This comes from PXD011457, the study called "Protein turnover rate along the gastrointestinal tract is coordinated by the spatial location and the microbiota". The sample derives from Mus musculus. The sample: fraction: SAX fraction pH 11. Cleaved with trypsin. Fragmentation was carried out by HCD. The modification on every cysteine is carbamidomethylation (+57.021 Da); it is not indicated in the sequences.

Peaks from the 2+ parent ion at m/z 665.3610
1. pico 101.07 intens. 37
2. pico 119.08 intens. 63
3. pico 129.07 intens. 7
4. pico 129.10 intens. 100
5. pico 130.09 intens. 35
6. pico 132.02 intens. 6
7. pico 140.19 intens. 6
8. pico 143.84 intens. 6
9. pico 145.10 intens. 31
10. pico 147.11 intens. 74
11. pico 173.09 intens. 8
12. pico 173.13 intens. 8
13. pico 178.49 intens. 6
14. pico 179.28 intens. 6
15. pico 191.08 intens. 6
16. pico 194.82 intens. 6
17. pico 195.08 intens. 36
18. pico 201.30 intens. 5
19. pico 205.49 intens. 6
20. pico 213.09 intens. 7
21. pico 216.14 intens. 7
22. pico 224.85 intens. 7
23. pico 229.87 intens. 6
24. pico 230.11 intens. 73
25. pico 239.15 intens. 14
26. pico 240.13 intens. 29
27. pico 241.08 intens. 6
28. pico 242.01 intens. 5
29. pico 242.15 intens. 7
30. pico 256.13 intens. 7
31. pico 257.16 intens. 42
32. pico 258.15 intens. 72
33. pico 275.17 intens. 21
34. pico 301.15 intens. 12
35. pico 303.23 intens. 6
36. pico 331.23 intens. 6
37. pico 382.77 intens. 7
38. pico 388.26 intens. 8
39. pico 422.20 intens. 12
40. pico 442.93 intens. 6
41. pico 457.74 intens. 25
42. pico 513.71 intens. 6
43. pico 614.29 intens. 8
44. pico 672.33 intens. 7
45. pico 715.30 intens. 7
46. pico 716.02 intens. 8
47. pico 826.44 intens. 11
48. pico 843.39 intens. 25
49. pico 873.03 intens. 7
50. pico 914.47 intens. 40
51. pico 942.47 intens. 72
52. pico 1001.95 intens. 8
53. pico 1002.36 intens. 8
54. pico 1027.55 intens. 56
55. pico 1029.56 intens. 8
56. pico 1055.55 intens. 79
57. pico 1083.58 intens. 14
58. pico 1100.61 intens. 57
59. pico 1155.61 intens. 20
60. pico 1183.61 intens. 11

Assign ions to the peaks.
147.11 = y1 +K; 275.17 = y2 +Q; 388.26 = y3 +I; 1029.56 = y8; 1100.61 = y9 +A; 230.11 = b2 +TQ; 301.15 = b3 +A; 843.39 = b7; 422.20 = b7++; 942.47 = b8 +V; 1055.55 = b9 +I; 1183.61 = b10 +Q; 129.10 = y1-H2O; 130.09 = y1-NH3; 257.16 = y2-H2O; 258.15 = y2-NH3; 1083.58 = y9-NH3; 213.09 = b2-NH3; 914.47 = a8; 1027.55 = a9; 1155.61 = a10; 242.15 = internal IQ; 101.07 = imm Q

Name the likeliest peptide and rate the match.
TQAQEREVIQK (confident, 99%)

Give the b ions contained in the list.
b2, b3, b7, b8, b9 and b10.

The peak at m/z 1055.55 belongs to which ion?
The signal at m/z 1055.55 is annotated b9: the first 9 residues (TQAQEREVI), charge 1+.